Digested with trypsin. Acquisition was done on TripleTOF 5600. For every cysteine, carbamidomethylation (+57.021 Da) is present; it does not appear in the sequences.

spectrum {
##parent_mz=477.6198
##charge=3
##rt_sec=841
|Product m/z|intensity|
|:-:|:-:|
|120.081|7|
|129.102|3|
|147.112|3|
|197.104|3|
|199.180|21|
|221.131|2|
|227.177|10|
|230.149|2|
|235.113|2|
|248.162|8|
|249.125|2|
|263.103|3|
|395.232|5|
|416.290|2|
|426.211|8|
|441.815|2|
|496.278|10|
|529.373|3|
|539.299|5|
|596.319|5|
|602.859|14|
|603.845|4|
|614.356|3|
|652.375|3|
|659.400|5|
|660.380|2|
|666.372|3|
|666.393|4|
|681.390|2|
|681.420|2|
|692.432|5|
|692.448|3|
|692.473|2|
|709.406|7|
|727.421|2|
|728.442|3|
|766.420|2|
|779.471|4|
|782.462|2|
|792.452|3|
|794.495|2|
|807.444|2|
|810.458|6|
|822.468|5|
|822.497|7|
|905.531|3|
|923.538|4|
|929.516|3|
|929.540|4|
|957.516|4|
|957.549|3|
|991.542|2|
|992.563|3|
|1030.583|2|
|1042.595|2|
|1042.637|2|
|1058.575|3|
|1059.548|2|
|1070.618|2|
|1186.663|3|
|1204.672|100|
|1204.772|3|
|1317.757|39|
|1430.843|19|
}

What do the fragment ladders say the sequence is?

At charge 3+, a precursor m/z of 477.6198 gives a neutral mass of 1429.838 Da.

The y ladder begins at 19.018 (water plus a proton) and is read from the C-terminus:
y1 147.112: +128.094 = K
y2 248.162: +101.050 = T
y3 395.232: +147.070 = F
y4 496.278: +101.046 = T
y6 666.372: +170.094 = a gap that may be A + V, or G + L/I (this step gives no order)
y7 779.471: +113.099 = L/I
y9 991.542: +212.071 = a gap that may be D + P (this step gives no order)
y11 1204.672: +213.130 = a gap that may be G + R, or N + V (this step gives no order)
y12 1317.757: +113.085 = L/I
The gap from the last y ion to the whole peptide (MH+) is 113.09, which corresponds to L/I

b series, read from the N-terminus, starting from a proton (1.007):
b2 227.177: +226.170 = perhaps L/I + L/I
b 652.375: +425.198 = residues not identified by this step
b 822.497: +170.122 = a gap that may be A + V, or G + L/I (this step gives no order)

Between the cleavages of b 822.497 and y 666.372, by the precursor mass: 57.02 = G
Between the cleavages of b 822.497 and y 496.278, by the precursor mass: 113.08 = L/I

Putting the steps together: LL<gap 213.130><gap 212.071>LGLTFTK. This is not a full sequence. L = Leu or Ile.

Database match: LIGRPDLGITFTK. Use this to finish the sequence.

GR weighs 213.123, for the gap of 213.130.
PD weighs 212.080, for the gap of 212.071.
Total: 1429.829 Da calculated, 1429.838 Da from the precursor.

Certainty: 0.99
Ion assignments: F immonium = 120.081, y1-H2O+ = 129.102, y1+ = 147.112, a2+ = 199.180, internal-TF-CO = 221.131, b2+ = 227.177, y2-H2O+ = 230.149, y2+ = 248.162, internal-TF = 249.125, y3+ = 395.232, internal-GRPD = 426.211, y4+ = 496.278, b6+ = 652.375, y6+ = 666.372, y7+ = 779.471, a8+ = 794.495, b8+ = 822.497, y9+ = 991.542, y11-H2O+ = 1186.663, y11+ = 1204.672, y12+ = 1317.757, parent+ = 1430.843